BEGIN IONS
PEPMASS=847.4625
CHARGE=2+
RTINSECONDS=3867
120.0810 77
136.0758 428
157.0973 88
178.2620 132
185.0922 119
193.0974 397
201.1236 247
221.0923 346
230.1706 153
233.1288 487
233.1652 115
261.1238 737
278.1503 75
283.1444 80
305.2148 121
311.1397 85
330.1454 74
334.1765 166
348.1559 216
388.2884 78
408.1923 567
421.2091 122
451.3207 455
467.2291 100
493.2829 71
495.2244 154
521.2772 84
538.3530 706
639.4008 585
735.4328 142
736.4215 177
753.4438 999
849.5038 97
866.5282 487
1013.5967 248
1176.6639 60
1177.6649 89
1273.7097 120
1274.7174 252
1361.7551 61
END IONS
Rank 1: GYISPYFINTSK(tmtpro) (confident)
Monoisotopic mass: 1692.9048 Da
Bonds covered: 10 of 11
Protein match: 60 kDa heat shock protein, mitochondrial (Hspd1, P63038)
Taxon: Mus musculus
Observed mass: 1692.910 Da
Annotated peaks:
* 753.4438 = y4
* 261.1238 = internal PY
* 538.3530 = y2
* 639.4008 = y3
* 408.1923 = internal PYF
* 233.1288 = internal PY-CO
* 866.5282 = y5
* 451.3207 = y1
* 136.0758 = immonium Y
* 193.0974 = a2
* 221.0923 = b2
* 1013.5967 = y6
* 201.1236 = internal IS
* 348.1559 = internal SPY
* 736.4215 = y4-NH3
* 334.1765 = b3
* 495.2244 = internal SPYF
* 735.4328 = y4-H2O
* 421.2091 = b4
* 305.2148 = whole tag
* 1273.7097 = y8
* 185.0922 = internal SP
* 849.5038 = y5-NH3
* 157.0973 = internal SP-CO
* 311.1397 = internal YF
* 521.2772 = internal PYFI
* 283.1444 = internal YF-CO
* 120.0810 = immonium F
* 330.1454 = internal SPY-H2O
* 1176.6639 = y7

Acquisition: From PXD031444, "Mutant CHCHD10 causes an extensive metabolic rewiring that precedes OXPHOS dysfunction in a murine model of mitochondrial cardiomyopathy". Sample origin: Mus musculus. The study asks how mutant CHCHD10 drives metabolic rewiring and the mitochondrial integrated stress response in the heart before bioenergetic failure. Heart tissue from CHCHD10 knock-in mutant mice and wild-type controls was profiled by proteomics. Conditions of this sample: material: heart. Protease for the digest: trypsin. Run on Orbitrap Fusion Lumos, fragmented with HCD.